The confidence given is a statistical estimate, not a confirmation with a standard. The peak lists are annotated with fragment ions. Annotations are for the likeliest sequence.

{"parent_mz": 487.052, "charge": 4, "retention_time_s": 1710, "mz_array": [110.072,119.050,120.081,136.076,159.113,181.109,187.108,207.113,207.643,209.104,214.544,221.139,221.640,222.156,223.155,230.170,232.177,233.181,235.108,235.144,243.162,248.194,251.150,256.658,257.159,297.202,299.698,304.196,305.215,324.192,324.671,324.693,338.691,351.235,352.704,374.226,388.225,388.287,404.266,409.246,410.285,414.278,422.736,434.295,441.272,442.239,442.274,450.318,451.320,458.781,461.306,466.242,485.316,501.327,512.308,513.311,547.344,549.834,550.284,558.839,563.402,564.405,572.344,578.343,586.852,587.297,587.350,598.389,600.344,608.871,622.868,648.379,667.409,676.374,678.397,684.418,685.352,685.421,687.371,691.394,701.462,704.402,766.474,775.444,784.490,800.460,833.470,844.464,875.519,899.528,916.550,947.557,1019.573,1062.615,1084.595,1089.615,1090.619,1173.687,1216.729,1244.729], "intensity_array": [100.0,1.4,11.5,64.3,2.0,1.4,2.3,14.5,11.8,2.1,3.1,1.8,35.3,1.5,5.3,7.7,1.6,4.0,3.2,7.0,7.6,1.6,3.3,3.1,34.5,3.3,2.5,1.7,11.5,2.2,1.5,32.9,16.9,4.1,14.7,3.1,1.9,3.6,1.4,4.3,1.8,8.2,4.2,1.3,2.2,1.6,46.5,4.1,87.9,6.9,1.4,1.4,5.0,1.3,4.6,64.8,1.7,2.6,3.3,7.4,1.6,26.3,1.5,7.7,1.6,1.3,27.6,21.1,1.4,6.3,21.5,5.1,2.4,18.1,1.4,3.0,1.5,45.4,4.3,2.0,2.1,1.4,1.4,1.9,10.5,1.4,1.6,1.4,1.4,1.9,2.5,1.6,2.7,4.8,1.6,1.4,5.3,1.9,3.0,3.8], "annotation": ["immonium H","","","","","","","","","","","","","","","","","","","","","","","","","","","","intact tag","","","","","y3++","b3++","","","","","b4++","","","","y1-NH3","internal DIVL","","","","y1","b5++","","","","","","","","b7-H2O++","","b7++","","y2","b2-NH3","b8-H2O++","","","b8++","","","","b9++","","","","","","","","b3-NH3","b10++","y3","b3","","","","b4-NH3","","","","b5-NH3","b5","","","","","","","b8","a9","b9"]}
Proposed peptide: [TMTpro]-RQDIVLSGAHIK[TMTpro]
Assignment confidence: 99%
Share of listed intensity explained: 37%; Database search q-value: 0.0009; Protein match: Kinesin-like protein KIF1B (KIF1B, O60333); Residues: 566-577; Observed mass: 1944.179 Da

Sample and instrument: Biological source: Homo sapiens. The sample: material: cells; health: childhood B cell precursor acute lymphoblastic leukemia; extract: soluble protein after heat treatment; fraction: 56. Digestion was done with trypsin. Note that the data were acquired on Q Exactive HF with HCD fragmentation.